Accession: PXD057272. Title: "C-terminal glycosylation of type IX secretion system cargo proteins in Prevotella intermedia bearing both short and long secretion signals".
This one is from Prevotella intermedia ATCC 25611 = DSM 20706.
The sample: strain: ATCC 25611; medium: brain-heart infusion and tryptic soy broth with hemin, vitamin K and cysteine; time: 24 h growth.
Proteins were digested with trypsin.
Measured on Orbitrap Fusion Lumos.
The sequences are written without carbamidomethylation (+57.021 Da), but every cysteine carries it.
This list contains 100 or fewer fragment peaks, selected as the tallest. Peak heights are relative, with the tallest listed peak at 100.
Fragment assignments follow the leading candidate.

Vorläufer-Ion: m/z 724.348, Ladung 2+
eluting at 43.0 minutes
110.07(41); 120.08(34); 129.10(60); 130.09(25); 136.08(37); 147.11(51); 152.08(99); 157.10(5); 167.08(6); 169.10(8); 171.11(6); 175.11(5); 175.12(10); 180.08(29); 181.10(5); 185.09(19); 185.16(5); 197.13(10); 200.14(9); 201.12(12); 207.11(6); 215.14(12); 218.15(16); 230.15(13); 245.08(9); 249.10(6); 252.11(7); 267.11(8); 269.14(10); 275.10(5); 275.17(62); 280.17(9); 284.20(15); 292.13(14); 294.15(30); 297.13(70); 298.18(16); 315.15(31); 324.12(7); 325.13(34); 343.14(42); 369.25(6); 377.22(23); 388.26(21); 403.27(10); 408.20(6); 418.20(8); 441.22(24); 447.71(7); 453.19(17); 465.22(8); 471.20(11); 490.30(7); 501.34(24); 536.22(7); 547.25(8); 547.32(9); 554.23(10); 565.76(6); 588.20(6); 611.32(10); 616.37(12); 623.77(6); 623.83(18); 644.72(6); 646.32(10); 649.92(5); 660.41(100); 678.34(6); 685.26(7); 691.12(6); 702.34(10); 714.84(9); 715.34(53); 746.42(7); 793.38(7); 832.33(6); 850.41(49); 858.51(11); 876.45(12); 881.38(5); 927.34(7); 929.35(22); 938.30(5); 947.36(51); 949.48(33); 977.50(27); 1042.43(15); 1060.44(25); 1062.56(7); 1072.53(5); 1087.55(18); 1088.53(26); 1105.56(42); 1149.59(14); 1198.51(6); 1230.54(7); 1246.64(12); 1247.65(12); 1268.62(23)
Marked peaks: {"y1 +K": 147.11, "y2 +A": 218.15, "y3 +G": 275.17, "y4 +L": 388.26, "y5 +L": 501.34, "y6 +D": 616.37, "y8 +ME": 876.45, "y9 +T": 977.50, "y10 +Q": 1105.56, "y11 +Y": 1268.62, "b1 +(ac)-H": 180.08, "b2 +Y": 343.14, "b3 +Q": 471.20, "b6 +TME": 832.33, "b7 +D": 947.36, "b8 +L": 1060.44, "b10 +LG": 1230.54, "y1-H2O": 129.10, "y1-NH3": 130.09, "y2-H2O": 200.14, "y2-NH3": 201.12, "y10-H2O": 1087.55, "y10-NH3": 1088.53, "b2-H2O": 325.13, "b3-H2O": 453.19, "b4-H2O": 554.23, "b7-H2O": 929.35, "b8-H2O": 1042.43, "a1": 152.08, "a2": 315.15, "precursor-H2O++": 715.34, "internal-LG": 171.11, "internal-ED": 245.08, "internal-LLG": 284.20, "internal-YQ": 292.13, "imm. H": 110.07, "imm. Y": 136.08}
Top hit: (ac)-HYQTMEDLLGAK
Estimated probability: 85%
PTMs: acetylation on the N-terminus
Formula: C63H98N16O21S
Precursor neutral mass: 1446.681 Da
Order not shown by the fragments: M5-E6